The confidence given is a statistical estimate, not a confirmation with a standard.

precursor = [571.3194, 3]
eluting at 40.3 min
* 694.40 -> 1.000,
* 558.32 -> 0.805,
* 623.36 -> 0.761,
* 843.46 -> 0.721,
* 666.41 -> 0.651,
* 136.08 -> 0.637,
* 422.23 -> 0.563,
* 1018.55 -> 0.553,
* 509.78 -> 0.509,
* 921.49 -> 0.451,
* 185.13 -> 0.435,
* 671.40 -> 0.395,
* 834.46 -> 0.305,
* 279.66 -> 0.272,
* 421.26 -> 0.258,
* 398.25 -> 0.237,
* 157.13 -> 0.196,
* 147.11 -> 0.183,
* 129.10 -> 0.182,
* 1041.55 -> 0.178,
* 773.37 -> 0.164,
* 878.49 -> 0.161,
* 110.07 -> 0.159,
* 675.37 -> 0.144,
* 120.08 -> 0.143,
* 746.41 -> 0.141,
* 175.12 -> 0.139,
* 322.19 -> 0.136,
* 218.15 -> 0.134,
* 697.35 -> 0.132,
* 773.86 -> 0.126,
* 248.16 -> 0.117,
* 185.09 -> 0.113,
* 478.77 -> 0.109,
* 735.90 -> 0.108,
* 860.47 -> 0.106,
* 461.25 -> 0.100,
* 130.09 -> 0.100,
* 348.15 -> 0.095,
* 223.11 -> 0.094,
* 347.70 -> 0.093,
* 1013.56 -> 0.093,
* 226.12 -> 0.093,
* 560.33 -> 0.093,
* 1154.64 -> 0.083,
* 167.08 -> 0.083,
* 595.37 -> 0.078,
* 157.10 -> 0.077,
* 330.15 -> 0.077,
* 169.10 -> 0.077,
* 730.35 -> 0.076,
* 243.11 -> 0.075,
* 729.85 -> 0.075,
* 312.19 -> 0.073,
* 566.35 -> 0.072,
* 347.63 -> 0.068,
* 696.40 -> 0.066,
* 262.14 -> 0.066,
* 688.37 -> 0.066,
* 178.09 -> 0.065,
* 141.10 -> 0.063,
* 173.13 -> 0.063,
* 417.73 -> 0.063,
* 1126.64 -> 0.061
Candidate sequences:
1) RQLPAGAPSYIHVFR	very strong
Modifications: none
Elemental formula: C79H122N24O19
Monoisotopic mass: 1710.9318 Da
Cleavages seen: 11 of 14
Order not fixed by the main ion series: R1-L3, A5-G6
Peak assignments: 175.12 is y1+; 322.19 is y2+; 421.26 is y3+; 558.32 is y4+; 279.66 is y4++; 671.40 is y5+; 834.46 is y6+; 417.73 is y6++; 921.49 is y7+; 461.25 is y7++; 1018.55 is y8+; 509.78 is y8++; 398.25 is b3+; 248.16 is b4++; 623.36 is b6+; 312.19 is b6++; 694.40 is b7+; 347.70 is b7++; 878.49 is b9+; 1041.55 is b10+; 860.47 is b9-H2O+; 595.37 is a6+; 666.41 is a7+; 1013.56 is a10+; 141.10 is internal PA-CO; 157.10 is internal PS-CO; 167.08 is internal PS-H2O; 169.10 is internal PA; 185.09 is internal PS; 226.12 is internal PAG; 330.15 is internal PSY-H2O; 348.15 is internal PSY; 110.07 is immonium H; 120.08 is immonium F; 136.08 is immonium Y

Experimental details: Origin (species): Homo sapiens. Fragmentation type: HCD.